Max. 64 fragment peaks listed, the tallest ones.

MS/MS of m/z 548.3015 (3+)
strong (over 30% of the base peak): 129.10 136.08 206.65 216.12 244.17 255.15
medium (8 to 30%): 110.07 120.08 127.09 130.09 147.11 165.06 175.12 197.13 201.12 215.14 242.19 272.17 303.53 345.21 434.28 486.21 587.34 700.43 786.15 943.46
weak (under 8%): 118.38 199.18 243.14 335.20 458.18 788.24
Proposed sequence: LKLDENTEIEITPK
Probability correct: 0.90
Competing matches: none in contention
Mods: none
Mass error: +0.1 ppm
Share of listed intensity explained: 39%
Source protein: Large ribosomal subunit protein uL3 (rpl3, Q8TZZ8)
Precursor neutral mass: 1641.883 Da
Residues whose order the peaks leave open: L1-K2, L3-E8, E10-I11
Peak labels:
y1+ 147.11
y2+ 244.17
y3+ 345.21
y5+ 587.34
y6+ 700.43
b2+ 242.19
b8+ 943.46
y1-H2O+ 129.10
y1-NH3+ 130.09

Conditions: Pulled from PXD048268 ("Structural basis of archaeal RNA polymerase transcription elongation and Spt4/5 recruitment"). Sampled organism(s): Pyrococcus furiosus. Sample conditions: material: His-tag affinity eluate from cell lysate; genotype: His-tagged rpoD (RNA polymerase subunit D); treatment: pulldown bait: His-tagged RNA polymerase; time: 12 hours growth; medium: half-strength SME with yeast extract, peptone, pyruvate; setting: 95 °C, anaerobic. Proteins were digested with trypsin. MS/MS acquired on Q Exactive HF.